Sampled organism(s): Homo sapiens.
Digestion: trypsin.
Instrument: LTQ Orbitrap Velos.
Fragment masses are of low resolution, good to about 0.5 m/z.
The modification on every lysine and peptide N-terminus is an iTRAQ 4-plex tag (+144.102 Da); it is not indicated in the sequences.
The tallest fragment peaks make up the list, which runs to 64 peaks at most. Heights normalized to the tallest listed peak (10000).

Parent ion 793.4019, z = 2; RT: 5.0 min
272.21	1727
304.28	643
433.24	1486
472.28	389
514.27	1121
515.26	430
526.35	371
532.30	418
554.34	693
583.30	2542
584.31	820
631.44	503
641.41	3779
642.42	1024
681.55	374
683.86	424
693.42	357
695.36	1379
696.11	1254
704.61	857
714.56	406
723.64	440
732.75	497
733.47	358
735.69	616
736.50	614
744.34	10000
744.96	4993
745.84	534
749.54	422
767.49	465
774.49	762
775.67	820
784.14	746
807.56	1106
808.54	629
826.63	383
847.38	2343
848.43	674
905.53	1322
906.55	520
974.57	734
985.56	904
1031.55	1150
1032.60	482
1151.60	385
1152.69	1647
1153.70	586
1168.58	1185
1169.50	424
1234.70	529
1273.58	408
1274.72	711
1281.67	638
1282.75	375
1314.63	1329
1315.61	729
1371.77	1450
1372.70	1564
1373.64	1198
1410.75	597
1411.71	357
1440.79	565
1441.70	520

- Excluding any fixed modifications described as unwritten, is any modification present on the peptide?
  Yes, the peptide carries phosphorylation on S4 and phosphorylation on S6.

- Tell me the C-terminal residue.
  R, that is, arginine.

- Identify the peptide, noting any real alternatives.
  RGRS(ph)PS(ph)PKPR, 0.99

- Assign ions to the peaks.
  272.21 -> y2, 514.27 -> b3, 515.26 -> b3 iso1, 526.35 -> y3-H2O, 583.30 -> b4-H3PO4, 584.31 -> b4-H3PO4 iso1, 641.41 -> y4, 642.42 -> y4 iso1, 744.34 -> p-H3PO4++, 807.56 -> y6-H3PO4, 847.38 -> b6-H3PO4, 848.43 -> b6-H3PO4 iso1, 905.53 -> y6, 906.55 -> y6 iso1, 974.57 -> y7-H3PO4, 1314.63 -> b8, 1315.61 -> b8 iso1, 1411.71 -> b9

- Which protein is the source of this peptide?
  Serine/arginine repetitive matrix protein 2 (SRRM2, Q9UQ35), residues 1759 to 1768.

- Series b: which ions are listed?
  b3, b8 and b9.

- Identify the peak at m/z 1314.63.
  m/z 1314.63 is labelled b8, which refers to the first 8 residues (RGRSPSPK), charge 1+.